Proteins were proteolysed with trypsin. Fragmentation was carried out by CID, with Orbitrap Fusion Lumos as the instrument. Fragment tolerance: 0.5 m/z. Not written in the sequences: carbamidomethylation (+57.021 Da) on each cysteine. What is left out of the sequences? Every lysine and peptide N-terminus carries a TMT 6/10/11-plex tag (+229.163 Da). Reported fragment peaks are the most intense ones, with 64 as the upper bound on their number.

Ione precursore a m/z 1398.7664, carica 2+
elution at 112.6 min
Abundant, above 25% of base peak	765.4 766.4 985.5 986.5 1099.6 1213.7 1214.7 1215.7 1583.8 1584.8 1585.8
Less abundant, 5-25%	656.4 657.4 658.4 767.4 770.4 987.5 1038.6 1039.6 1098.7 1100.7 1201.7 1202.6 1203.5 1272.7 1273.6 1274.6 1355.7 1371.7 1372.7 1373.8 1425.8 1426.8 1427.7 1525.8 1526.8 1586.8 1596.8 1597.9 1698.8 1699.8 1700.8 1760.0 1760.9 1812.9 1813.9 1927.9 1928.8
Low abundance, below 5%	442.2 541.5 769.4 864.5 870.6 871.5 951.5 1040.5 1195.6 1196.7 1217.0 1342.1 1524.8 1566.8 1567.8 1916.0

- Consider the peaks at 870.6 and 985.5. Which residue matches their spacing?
  Gap 114.9: aspartate (D), residue mass 115.0.

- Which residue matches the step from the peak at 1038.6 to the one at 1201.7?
  Gap of 163.1 observed, consistent with residue mass 163.1 for tyrosine (Y).

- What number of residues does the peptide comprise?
  21 residues.

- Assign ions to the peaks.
  765.4 y4; 864.5 y5; 951.5 y6; 1038.6 y7; 1201.7 y8; 1272.7 y9; 1371.7 y10; 1583.8 y12; 1698.8 y13; 442.2 b2; 541.5 b3; 656.4 b4; 769.4 b5; 870.6 b6; 985.5 b7; 1098.7 b8; 1213.7 b9; 1425.8 b11; 1524.8 b12; 1566.8 y12-NH3; 1195.6 b9-H2O; 1196.7 b9-NH3; 1916.0 b16-NH3; 657.4 b4 iso1; 1273.6 y9 iso1; 1426.8 b11 iso1; 1567.8 y12-NH3 iso1

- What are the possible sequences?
  LVVDLTDIDPDVAYSSVPYEK, very strong